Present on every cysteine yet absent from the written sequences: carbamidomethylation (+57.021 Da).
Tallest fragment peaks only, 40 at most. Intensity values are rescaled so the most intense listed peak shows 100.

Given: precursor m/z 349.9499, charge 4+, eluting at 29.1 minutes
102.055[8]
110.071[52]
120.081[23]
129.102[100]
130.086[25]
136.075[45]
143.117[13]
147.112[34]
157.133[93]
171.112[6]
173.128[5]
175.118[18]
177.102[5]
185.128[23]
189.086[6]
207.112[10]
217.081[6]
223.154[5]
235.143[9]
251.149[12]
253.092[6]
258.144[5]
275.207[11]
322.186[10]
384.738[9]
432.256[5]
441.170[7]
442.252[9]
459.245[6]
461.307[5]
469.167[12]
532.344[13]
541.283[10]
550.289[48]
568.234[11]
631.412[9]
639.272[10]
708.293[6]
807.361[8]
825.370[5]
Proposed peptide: LAISEDHVASVKK
Posterior probability: 99%
PTMs: none | Mass error: -1.2 ppm | Bond coverage: 9 of 12
Identified fragments:
147.112 → y1
275.207 → y2
461.307 → y4
532.344 → y5
631.412 → y6
384.738 → y7^2+
442.252 → y8^2+
550.289 → y10^2+
185.128 → b2
129.102 → y1-H2O
130.086 → y1-NH3
541.283 → y10-H2O^2+
157.133 → a2
143.117 → internal VA-CO
171.112 → internal VA
189.086 → internal SE-CO
217.081 → internal SE
253.092 → internal DH
258.144 → internal VAS
469.167 → internal SEDH
102.055 → Imm-E
110.071 → Imm-H

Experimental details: In terms of species, the sample is from Homo sapiens. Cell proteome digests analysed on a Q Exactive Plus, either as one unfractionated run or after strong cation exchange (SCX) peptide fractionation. Recorded for this sample: method: strong cation exchange fractionation; extract: strong cation exchange peptide fraction; fraction: SCX fraction X. The protease here was trypsin. Fragmented using HCD.